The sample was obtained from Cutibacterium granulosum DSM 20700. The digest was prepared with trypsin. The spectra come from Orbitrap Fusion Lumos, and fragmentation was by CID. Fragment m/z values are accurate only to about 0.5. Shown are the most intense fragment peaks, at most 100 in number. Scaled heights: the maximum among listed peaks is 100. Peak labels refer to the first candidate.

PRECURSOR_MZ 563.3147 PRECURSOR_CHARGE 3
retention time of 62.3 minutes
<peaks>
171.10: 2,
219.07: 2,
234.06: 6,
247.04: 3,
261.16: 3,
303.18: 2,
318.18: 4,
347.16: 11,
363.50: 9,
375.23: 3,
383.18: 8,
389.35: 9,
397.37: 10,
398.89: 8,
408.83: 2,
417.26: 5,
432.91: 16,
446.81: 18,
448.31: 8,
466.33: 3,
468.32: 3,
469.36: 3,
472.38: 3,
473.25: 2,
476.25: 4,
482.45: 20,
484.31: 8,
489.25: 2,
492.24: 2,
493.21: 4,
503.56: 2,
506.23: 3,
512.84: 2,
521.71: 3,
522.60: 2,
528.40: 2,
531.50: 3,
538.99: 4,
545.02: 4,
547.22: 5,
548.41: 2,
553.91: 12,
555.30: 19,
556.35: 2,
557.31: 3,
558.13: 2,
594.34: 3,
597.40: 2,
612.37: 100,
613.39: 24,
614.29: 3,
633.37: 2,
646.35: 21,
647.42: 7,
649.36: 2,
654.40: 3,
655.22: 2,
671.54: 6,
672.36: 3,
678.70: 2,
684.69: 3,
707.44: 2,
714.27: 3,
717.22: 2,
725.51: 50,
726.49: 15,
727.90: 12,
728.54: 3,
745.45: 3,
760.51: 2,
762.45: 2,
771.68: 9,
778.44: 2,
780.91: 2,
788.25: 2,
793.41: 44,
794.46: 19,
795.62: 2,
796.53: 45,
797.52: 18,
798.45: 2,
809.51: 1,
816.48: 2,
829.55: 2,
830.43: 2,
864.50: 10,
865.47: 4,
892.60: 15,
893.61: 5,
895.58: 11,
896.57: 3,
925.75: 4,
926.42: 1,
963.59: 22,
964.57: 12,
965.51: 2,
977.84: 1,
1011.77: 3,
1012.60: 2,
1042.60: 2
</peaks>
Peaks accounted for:
mz,ion
347.16,y3 +LSK
484.31,y4 +H
555.30,y5 +A
612.37,y6 +G
725.51,y7 +I
363.50,y7++
796.53,y8 +A
398.89,y8++
895.58,y9 +V
1042.60,y10 +F
476.25,b4
547.22,b5 +A
646.35,b6 +V
793.41,b7 +F
397.37,b7++
892.60,b8 +V
446.81,b8++
963.59,b9 +A
482.45,b9++
671.54,b13++
727.90,b14++ +L
771.68,b15++ +S
466.33,y4-H2O
778.44,y8-H2O
548.41,b5 isotope
556.35,y5 isotope
613.39,y6 isotope
647.42,b6 isotope
726.49,y7 isotope
794.46,b7 isotope
797.52,y8 isotope
893.61,b8 isotope
896.57,y9 isotope
964.57,b9 isotope
Proposed peptide: GRFDAVFVAIGAHLSK (0.99)
Formula: C78H122N22O20
Precursor error: +1.0 ppm
Intensity explained: 73%
Cleavages seen: 12 of 15
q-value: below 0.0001
Precursor neutral mass: 1686.922 Da